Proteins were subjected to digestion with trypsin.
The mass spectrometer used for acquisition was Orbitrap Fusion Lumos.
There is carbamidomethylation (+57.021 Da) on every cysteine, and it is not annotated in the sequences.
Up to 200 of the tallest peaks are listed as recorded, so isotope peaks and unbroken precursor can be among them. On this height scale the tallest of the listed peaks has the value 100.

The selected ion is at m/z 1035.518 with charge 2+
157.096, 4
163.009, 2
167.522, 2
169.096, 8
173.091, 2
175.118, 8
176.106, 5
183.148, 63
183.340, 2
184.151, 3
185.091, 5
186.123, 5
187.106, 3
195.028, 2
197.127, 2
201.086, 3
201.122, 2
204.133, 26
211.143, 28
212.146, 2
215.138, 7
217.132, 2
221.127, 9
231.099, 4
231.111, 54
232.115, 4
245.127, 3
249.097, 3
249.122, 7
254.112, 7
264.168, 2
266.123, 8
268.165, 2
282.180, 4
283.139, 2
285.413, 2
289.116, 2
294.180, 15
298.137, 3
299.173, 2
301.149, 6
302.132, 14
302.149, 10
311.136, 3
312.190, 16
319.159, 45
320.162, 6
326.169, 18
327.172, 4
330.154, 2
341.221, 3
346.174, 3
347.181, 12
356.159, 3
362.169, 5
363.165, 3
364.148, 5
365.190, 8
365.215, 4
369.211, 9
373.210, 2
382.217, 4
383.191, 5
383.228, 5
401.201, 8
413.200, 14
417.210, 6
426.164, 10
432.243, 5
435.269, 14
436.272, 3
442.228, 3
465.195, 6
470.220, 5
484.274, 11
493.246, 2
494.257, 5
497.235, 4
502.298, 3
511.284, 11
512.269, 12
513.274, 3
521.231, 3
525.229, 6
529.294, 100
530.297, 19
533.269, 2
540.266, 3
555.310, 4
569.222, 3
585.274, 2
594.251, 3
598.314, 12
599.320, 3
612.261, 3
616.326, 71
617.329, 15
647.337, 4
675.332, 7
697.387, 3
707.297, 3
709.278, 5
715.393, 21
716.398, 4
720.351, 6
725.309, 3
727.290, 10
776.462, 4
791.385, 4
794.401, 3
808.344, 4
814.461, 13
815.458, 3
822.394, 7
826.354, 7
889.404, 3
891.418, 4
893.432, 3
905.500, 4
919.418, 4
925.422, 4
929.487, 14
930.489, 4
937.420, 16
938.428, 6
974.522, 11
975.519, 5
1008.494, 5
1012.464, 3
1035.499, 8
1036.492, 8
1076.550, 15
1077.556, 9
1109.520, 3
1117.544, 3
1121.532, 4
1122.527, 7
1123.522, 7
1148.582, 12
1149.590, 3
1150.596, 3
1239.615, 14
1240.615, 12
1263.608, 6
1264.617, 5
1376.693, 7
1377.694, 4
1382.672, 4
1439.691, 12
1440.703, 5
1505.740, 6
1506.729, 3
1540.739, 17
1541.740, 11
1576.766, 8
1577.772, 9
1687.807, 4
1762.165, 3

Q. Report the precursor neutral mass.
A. First m/z − 1.00728, then × 2: 2069.021 Da.

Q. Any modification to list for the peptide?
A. Yes, the peptide bears methylation on E8.

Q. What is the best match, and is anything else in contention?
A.
1) FTAPITGE(me)YFDVVSPIDGK (probable)

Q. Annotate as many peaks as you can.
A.
mz,ion
157.096,internal SP-CO
169.096,internal AP
173.091,internal TA
183.148,internal PI-CO
184.151,internal PI-CO M+1
185.091,internal SP
186.123,y2-H2O+
187.106,y2-NH3+
197.127,internal IT-H2O
201.086,internal GE(me)
204.133,y2+
211.143,internal PI
212.146,internal PI M+1
215.138,internal IT
221.127,a2+
231.111,b2-H2O+
232.115,b2-H2O+ M+1
249.122,b2+
282.180,internal API
294.180,internal PIT-H2O
301.149,y3-H2O+
302.132,y3-NH3+
302.149,b3-H2O+
311.136,internal YF
312.190,internal PIT
319.159,y3+
320.162,y3+ M+1
326.169,internal PID
327.172,internal PID M+1
362.169,internal FDV
364.148,internal GE(me)Y
369.211,internal PITG
383.191,internal PIDG
383.228,internal TAPI
401.201,internal DVVS
413.200,internal SPID
417.210,b4+
426.164,internal YFD
432.243,y4+
465.195,internal TGE(me)Y
511.284,y5-H2O+
512.269,y5-NH3+
513.274,y5-NH3+ M+1
525.229,internal YFDV
529.294,y5+
530.297,y5+ M+1
569.222,internal E(me)YFD
598.314,y6-H2O+
599.320,y6-H2O+ M+1
616.326,y6+
617.329,y6+ M+1
675.332,internal PITGE(me)Y
697.387,y7-H2O+
715.393,y7+
716.398,y7+ M+1
720.351,y13++
814.461,y8+
815.458,y8+ M+1
929.487,y9+
930.489,y9+ M+1
1076.550,y10+
1077.556,y10+ M+1
1239.615,y11+
1240.615,y11+ M+1
1382.672,y12+
1439.691,y13+
1440.703,y13+ M+1
1540.739,y14+
1541.740,y14+ M+1

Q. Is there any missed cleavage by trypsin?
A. No.

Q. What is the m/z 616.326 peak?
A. mz=616.326; ion=y6+; description=the last 6 residues (SPIDGK), charge 1+

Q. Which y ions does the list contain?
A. y2, y3, y4, y5, y6, y7, y8, y9, y10, y11, y12, y13 and y14.